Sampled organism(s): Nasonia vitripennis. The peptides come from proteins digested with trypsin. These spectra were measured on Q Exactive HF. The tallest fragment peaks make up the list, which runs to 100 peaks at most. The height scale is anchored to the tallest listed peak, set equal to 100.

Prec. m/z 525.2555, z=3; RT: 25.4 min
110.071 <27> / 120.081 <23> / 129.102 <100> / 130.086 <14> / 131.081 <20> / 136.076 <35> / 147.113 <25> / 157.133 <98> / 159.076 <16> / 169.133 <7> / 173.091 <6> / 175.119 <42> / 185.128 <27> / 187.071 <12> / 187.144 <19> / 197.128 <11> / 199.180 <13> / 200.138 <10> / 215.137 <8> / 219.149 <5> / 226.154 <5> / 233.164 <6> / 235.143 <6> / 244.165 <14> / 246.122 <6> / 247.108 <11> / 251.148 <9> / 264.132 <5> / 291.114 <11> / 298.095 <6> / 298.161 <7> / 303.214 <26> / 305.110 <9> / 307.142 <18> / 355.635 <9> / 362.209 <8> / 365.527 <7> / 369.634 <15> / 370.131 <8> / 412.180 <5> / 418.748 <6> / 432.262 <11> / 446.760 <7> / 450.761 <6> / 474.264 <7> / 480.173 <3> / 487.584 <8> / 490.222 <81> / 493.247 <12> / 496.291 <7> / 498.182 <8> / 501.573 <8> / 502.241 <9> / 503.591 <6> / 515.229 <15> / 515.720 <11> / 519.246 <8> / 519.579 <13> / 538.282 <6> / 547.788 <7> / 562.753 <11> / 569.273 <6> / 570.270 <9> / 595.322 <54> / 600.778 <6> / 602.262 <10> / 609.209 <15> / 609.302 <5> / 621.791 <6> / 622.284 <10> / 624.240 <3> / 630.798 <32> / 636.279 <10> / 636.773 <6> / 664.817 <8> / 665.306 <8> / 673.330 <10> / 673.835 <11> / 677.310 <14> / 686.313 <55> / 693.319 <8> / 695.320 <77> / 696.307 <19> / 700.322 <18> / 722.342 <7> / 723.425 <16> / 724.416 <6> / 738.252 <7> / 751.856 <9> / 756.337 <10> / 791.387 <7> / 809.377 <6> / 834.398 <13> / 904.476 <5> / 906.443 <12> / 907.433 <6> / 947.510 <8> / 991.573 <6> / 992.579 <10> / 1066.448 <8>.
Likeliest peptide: SAVIHC(+57.02)PSSNTC(+57.02)LK
Probability: 90%
Calculated monoisotopic mass: 1572.7388 Da; Error: +3.7 ppm; Bond coverage: 7 of 13; Measured neutral mass: 1572.745 Da; Stretches of unproven order: S1-A2, V3-I4, S9-L13
Identified fragments: 129.102 y_1-H2O | 110.071 imm. H | 147.113 y_1 | 131.081 a_2 | 159.076 b_2 | 130.086 y_1-NH3 | 834.398 b_8-H2O | 519.579 precursor-NH3 3+ | 906.443 y_8 | 602.262 y_10 2+ | 1066.448 y_9 | 519.246 precursor-H2O 3+ | 722.342 y_6 | 791.387 y_7-H2O | 809.377 y_7